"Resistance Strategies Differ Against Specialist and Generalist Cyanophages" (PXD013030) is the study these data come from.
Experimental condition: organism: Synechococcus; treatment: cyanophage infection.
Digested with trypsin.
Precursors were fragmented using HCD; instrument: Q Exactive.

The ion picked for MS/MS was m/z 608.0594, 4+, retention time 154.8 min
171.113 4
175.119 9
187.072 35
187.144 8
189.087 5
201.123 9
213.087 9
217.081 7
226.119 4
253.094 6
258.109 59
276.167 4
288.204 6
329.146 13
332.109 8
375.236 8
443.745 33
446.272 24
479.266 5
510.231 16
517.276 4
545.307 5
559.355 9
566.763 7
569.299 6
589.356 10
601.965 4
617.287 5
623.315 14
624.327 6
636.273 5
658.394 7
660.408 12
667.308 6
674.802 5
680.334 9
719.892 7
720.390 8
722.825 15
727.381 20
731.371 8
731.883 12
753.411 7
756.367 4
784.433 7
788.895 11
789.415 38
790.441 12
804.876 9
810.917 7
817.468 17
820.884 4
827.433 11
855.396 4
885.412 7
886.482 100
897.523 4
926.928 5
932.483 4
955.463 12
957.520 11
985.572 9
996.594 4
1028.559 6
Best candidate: HDSIGLGEDGPTHQPVETIASLR
Estimated confidence: secure, 99%
Could also be: none
Monoisotopic mass: 2428.1983 Da
Precursor error: +4.2 ppm
Intensity explained: 22%
Measured neutral mass: 2428.208 Da
Stretches of unproven order: H1-D2, S3-G5, G10-Q14, P15-V16
Annotation: y1 = 175.119, b2 = 253.094, y2 = 288.204, y3 = 375.236, y4 = 446.272, b5 = 510.231, y5 = 559.355, b6 = 623.315, y6 = 660.408, b7 = 680.334, b14²⁺ = 722.825, y14²⁺ = 753.411, y15²⁺ = 810.917, b16²⁺ = 820.884, b17²⁺ = 885.412, b18-H2O²⁺ = 926.928, y9 = 985.572